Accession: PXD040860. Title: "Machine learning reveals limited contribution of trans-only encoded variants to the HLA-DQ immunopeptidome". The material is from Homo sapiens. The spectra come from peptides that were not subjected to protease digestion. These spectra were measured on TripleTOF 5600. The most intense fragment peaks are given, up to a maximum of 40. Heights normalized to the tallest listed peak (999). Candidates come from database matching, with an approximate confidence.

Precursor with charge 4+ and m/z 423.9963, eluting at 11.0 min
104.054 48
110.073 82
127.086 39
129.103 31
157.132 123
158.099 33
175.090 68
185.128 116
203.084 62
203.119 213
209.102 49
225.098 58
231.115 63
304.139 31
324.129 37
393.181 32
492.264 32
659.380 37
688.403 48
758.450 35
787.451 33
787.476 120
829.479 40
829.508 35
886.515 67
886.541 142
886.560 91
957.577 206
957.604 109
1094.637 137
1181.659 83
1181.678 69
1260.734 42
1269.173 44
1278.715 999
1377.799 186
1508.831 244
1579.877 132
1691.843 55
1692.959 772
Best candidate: LAMVPSHAVVARTVGGK
Confidence: 99%
Other candidates: none close
Mods: none
Elemental formula: C74H129N23O20S
Mass error: +3.3 ppm
Share of listed intensity explained: 83%
Bond coverage: 10 of 16
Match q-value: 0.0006
Source protein: Serotransferrin (TF, Q29443)
Organism: Bos taurus
Precursor neutral mass: 1691.956 Da
Annotated peaks: 104.054: imm M, 110.073: imm H, 129.103: y1-H2O, 157.132: a2, 175.090: internal-AM-CO, 185.128: b2, 203.084: internal-AM, 203.119: internal-MV-CO, 209.102: internal-HA, 225.098: internal-SH, 231.115: internal-MV, 688.403: y7, 787.476: y8, 886.541: y9, 957.577: y10, 1094.637: y11, 1181.678: y12, 1260.734: y13-H2O, 1278.715: y13, 1377.799: y14, 1508.831: y15, 1579.877: y16, 1692.959: precursor